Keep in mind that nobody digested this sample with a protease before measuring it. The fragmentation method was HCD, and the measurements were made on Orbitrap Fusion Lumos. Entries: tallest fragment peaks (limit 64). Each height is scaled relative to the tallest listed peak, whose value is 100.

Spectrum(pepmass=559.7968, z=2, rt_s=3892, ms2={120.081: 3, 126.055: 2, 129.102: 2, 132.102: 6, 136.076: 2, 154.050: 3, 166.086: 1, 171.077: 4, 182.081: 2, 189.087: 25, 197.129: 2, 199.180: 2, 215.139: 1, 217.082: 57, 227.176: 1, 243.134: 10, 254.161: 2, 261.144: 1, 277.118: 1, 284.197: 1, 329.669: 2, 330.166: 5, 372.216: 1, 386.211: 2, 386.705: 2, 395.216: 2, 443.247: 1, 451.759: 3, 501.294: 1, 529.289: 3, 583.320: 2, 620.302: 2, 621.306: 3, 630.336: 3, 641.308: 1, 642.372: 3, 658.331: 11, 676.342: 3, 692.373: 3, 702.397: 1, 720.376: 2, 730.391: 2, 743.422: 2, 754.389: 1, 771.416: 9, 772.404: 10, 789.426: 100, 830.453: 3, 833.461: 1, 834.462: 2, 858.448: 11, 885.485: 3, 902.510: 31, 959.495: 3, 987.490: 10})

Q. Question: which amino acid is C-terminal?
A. Leucine or isoleucine, written L/I.

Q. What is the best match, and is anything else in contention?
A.
* SELPRFQEL - confident, 99%

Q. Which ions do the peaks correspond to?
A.
120.08  imm. F
132.10  y1
189.09  a2
217.08  b2
243.13  y2-H2O
254.16  PR internal
261.14  y2
330.17  b3
386.21  y6-H2O²⁺
386.71  y6-NH3²⁺
395.22  y6²⁺
443.25  y7-NH3²⁺
451.76  y7²⁺
529.29  PRFQ internal
583.32  b5
658.33  PRFQE internal
692.37  y5
702.40  a6
730.39  b6
771.42  y6-H2O
772.40  y6-NH3
789.43  y6
830.45  a7
858.45  b7
885.49  y7-NH3
902.51  y7
959.50  a8
987.49  b8